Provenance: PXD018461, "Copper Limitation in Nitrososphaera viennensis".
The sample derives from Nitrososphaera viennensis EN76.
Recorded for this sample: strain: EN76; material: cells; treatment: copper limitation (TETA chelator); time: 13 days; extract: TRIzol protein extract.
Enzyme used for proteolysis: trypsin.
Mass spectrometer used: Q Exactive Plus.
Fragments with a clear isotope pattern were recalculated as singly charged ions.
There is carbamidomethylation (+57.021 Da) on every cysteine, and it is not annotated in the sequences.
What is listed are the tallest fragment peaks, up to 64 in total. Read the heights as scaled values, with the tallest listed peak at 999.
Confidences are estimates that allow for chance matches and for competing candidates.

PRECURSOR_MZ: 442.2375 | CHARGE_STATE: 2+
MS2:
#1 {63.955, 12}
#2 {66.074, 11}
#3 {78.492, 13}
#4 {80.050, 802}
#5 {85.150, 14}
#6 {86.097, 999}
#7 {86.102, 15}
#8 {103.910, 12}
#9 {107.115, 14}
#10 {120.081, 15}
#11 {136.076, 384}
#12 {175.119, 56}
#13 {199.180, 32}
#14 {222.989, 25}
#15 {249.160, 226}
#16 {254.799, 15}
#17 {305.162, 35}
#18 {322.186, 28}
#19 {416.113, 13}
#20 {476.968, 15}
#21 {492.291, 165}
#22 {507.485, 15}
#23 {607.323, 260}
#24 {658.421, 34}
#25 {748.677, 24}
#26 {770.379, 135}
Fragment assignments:
  86.097 immonium L/I
  120.081 immonium F
  136.076 immonium Y
  175.119 y1
  249.160 a2
  305.162 y2-NH3
  322.186 y2
  492.291 y4
  607.323 y5
  770.379 y6
Proposed sequence: IYDGLFR
How sure: 99%
Modifications: none; Monoisotopic mass: 882.4600 Da; Share of listed intensity explained: 68%; Precursor neutral mass: 882.460 Da